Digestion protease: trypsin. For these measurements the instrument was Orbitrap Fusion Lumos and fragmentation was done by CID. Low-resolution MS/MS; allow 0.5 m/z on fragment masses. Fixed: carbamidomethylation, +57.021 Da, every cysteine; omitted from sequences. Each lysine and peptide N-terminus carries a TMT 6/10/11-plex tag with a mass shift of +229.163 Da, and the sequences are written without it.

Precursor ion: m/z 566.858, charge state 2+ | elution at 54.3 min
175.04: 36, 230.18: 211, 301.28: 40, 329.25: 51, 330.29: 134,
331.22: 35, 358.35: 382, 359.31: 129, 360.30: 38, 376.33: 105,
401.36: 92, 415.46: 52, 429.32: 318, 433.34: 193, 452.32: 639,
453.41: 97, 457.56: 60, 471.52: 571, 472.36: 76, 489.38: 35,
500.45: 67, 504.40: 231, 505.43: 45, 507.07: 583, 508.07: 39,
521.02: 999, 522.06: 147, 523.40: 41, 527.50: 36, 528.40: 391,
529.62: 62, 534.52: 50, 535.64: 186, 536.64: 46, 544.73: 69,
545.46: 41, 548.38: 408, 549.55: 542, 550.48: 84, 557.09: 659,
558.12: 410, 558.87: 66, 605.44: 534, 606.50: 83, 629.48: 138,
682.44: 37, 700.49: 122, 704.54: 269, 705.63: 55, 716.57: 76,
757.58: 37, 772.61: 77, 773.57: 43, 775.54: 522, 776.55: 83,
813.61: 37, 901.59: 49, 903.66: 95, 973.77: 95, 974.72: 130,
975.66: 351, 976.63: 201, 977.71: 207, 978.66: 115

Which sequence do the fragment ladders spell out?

From precursor m/z 566.858 and charge 2+, the neutral mass comes to 1131.701 Da.

Here is the y series, read from the C-terminus and starting from water plus a proton (19.018):
y1 376.33: +357.31 = K(+229.16)
y2 433.34: +57.01 = G
y3 504.40: +71.06 = A
y4 605.44: +101.04 = T
y5 704.54: +99.10 = V
y6 775.54: +71.00 = A
The whole peptide (MH+) lies 357.17 above the last y ion, matching Q with the terminal +229.16

The b-ion series, read from the N-terminus, with a start of 1.007 (one proton):
b2 429.32: +428.31 = possibly A + Q, after taking off the terminal +229.16
b3 528.40: +99.08 = V
b4 629.48: +101.08 = T
b5 700.49: +71.01 = A
Gap from the last b ion to MH+ - H2O: 414.21 = possibly G + K(+229.16)

matched_peptide = QAVTAGK; calculated_mass = 1131.702 Da.

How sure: 0.99
Matched peaks: 330.29 = a1; 358.35 = b1 or y1-H2O; 376.33 = y1; 401.36 = a2; 429.32 = b2; 433.34 = y2; 500.45 = a3; 504.40 = y3; 505.43 = y3 isotope; 528.40 = b3; 605.44 = y4; 606.50 = y4 isotope; 629.48 = b4; 682.44 = b5-H2O; 700.49 = b5; 704.54 = y5; 705.63 = y5 isotope; 775.54 = y6; 776.55 = y6 isotope